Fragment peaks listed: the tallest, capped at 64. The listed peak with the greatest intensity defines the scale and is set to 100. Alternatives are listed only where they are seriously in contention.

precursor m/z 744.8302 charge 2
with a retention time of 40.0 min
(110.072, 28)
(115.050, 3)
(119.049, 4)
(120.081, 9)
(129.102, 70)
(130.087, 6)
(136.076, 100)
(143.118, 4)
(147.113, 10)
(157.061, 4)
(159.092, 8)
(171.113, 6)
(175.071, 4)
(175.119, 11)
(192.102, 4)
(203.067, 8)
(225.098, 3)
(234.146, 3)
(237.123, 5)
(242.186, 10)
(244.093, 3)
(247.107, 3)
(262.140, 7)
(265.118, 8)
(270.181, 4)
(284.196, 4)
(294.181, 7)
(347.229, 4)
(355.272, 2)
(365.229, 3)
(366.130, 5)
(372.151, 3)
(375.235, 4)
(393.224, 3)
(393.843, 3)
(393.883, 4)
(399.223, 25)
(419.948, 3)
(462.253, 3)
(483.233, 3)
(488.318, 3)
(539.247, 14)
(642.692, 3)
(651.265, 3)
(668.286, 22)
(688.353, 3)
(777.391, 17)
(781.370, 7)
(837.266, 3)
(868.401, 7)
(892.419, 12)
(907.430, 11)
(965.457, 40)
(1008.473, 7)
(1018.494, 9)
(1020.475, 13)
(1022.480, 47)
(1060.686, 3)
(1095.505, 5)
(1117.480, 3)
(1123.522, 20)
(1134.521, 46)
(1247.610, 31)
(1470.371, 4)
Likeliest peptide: SDYTGPSIENYDK, 99%
Modified residues: none
Formula: C64H93N15O26
Theoretical neutral mass: 1487.6416 Da
Intensity explained: 54%
Bonds covered: 10 of 12
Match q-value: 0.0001
Residues the ladder does not order: S1-D2, N10-Y11
Assigned peaks:
(110.072, 28) [?]
(115.050, 3) [?]
(119.049, 4) [?]
(120.081, 9) [?]
(129.102, 70) [y1-H2O+]
(130.087, 6) [y1-NH3+]
(136.076, 100) [Imm-Y]
(143.118, 4) [?]
(147.113, 10) [y1+]
(157.061, 4) [?]
(159.092, 8) [?]
(171.113, 6) [?]
(175.071, 4) [a2+]
(175.119, 11) [?]
(192.102, 4) [?]
(203.067, 8) [b2+]
(225.098, 3) [?]
(234.146, 3) [?]
(237.123, 5) [internal-YT-CO]
(242.186, 10) [?]
(244.093, 3) [internal-EN]
(247.107, 3) [internal-YT-H2O]
(262.140, 7) [y2+]
(265.118, 8) [internal-YT]
(270.181, 4) [?]
(284.196, 4) [?]
(294.181, 7) [?]
(347.229, 4) [?]
(355.272, 2) [?]
(365.229, 3) [?]
(366.130, 5) [b3+]
(372.151, 3) [?]
(375.235, 4) [?]
(393.224, 3) [?]
(393.843, 3) [?]
(393.883, 4) [?]
(399.223, 25) [?]
(419.948, 3) [?]
(462.253, 3) [?]
(483.233, 3) [y8++]
(488.318, 3) [?]
(539.247, 14) [y4+]
(642.692, 3) [?]
(651.265, 3) [y5-NH3+]
(668.286, 22) [y5+]
(688.353, 3) [?]
(777.391, 17) [?]
(781.370, 7) [y6+]
(837.266, 3) [?]
(868.401, 7) [y7+]
(892.419, 12) [?]
(907.430, 11) [?]
(965.457, 40) [y8+]
(1008.473, 7) [?]
(1018.494, 9) [?]
(1020.475, 13) [?]
(1022.480, 47) [y9+]
(1060.686, 3) [?]
(1095.505, 5) [?]
(1117.480, 3) [?]
(1123.522, 20) [y10+]
(1134.521, 46) [?]
(1247.610, 31) [?]
(1470.371, 4) [?]

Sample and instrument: Derived from Schistosoma mansoni. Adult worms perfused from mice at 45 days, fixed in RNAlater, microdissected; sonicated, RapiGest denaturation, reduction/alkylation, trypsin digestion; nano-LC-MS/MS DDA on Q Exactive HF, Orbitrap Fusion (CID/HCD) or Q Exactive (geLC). Sample details: material: esophageal fragment; time: adult, 45 days after mouse infection. The digestion used trypsin.